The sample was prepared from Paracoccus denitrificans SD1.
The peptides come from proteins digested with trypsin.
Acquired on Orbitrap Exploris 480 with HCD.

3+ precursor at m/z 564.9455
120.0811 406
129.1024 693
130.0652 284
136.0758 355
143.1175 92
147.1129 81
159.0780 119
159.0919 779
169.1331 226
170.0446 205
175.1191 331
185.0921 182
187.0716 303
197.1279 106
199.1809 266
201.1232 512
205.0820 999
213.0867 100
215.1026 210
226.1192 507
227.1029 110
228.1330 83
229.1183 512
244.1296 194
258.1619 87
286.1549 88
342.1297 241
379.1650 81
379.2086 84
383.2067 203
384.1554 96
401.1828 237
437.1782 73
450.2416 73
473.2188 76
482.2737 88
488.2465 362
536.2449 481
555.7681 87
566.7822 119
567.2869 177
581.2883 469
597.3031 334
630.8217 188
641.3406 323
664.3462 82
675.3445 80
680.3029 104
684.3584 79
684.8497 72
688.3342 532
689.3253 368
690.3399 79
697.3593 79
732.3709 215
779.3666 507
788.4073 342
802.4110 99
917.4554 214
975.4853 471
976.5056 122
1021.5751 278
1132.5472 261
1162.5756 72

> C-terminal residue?
It is alanine (A).

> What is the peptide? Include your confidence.
DKPSDHVPVWVDLDA
Confidence: 99%
Competing matches: none

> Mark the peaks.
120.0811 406 none
129.1024 693 none
130.0652 284 none
136.0758 355 none
143.1175 92 none
147.1129 81 none
159.0780 119 none
159.0919 779 imm. W
169.1331 226 none
170.0446 205 none
175.1191 331 none
185.0921 182 none
187.0716 303 y(2)-H2O+
197.1279 106 none
199.1809 266 none
201.1232 512 none
205.0820 999 y(2)+
213.0867 100 none
215.1026 210 none
226.1192 507 b(2)-H2O+
227.1029 110 b(2)-NH3+
228.1330 83 none
229.1183 512 none
244.1296 194 b(2)+
258.1619 87 none
286.1549 88 none
342.1297 241 none
379.1650 81 none
379.2086 84 none
383.2067 203 internal-PVW
384.1554 96 none
401.1828 237 internal-WVD
437.1782 73 internal-PSDH
450.2416 73 none
473.2188 76 none
482.2737 88 internal-VPVW
488.2465 362 b(9)++
536.2449 481 internal-PSDHV
555.7681 87 none
566.7822 119 none
567.2869 177 none
581.2883 469 b(10)++
597.3031 334 internal-PVWVD
630.8217 188 b(11)++
641.3406 323 none
664.3462 82 none
675.3445 80 none
680.3029 104 b(6)+
684.3584 79 none
684.8497 72 none
688.3342 532 b(12)++
689.3253 368 none
690.3399 79 none
697.3593 79 none
732.3709 215 none
779.3666 507 b(7)+
788.4073 342 none
802.4110 99 none
917.4554 214 none
975.4853 471 b(9)+
976.5056 122 none
1021.5751 278 none
1132.5472 261 none
1162.5756 72 none
Further peaks fit a co-eluting peptide: DPEFFAFTR [z=2] - y(1)+ at 175.12; b(2)+ at 213.09; b(3)+ at 342.13; y(5)+ at 641.34; y(6)+ at 788.41; y(7)+ at 917.46